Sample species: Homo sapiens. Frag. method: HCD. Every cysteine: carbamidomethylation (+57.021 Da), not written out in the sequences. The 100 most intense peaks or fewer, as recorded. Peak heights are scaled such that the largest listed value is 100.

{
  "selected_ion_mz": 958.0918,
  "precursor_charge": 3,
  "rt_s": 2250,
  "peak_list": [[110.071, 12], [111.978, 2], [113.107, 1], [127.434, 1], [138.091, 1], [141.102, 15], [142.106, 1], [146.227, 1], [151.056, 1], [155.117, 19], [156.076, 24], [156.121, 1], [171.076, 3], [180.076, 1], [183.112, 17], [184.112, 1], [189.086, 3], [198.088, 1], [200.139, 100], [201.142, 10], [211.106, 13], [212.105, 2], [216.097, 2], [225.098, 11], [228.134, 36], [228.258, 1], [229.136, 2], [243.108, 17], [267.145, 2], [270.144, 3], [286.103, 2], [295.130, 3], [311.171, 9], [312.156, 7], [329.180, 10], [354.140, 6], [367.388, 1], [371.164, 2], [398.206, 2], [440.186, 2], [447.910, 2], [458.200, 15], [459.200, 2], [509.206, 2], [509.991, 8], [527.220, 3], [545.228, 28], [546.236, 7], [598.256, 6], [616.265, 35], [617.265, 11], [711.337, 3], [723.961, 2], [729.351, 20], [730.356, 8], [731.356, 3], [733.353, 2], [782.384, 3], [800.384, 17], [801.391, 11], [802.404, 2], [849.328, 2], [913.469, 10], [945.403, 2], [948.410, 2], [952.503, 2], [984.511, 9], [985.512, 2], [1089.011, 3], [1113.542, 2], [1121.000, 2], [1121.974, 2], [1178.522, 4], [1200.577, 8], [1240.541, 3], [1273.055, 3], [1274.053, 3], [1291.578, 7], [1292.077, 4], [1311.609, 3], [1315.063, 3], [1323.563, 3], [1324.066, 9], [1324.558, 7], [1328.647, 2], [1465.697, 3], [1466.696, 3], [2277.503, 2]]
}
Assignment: NITSTDSSYQM[+15.9949]YHQSEALALASSQSH (very high)
Mods: oxidation on M11 | Chemical formula: C119H182N34O47S | Calculated monoisotopic mass: 2871.2617 Da | Precursor mass error: -2.8 ppm | Cleavages seen: 18 of 25
Annotated peaks: 110.071 H immonium, 156.076 y1, 171.076 internal TS-H2O, 189.086 internal TS, 198.088 internal QS-H2O, 200.139 a2, 201.142 a2+i, 211.106 b2-NH3, 216.097 internal QS, 225.098 y2-H2O, 228.134 b2, 229.136 b2+i, 243.108 y2, 311.171 b3-H2O, 312.156 b3-NH3, 329.180 b3, 354.140 y3-NH3, 371.164 y3, 398.206 b4-H2O, 440.186 y4-H2O, 458.200 y4, 459.200 y4+i, 527.220 y5-H2O, 545.228 y5, 546.236 y5+i, 598.256 y6-H2O, 616.265 y6, 617.265 y6+i, 711.337 y7-H2O, 729.351 y7, 730.356 y7+i, 731.356 y7+2i, 733.353 y14(2+), 782.384 y8-H2O, 800.384 y8, 801.391 y8+i, 913.469 y9, 984.511 y10, 985.512 y10+i, 1113.542 y11, 1121.000 y20(2+), 1178.522 y21(2+), 1200.577 y12, 1311.609 y13-NH3, 1328.647 y13, 1465.697 y14, 1466.696 y14+i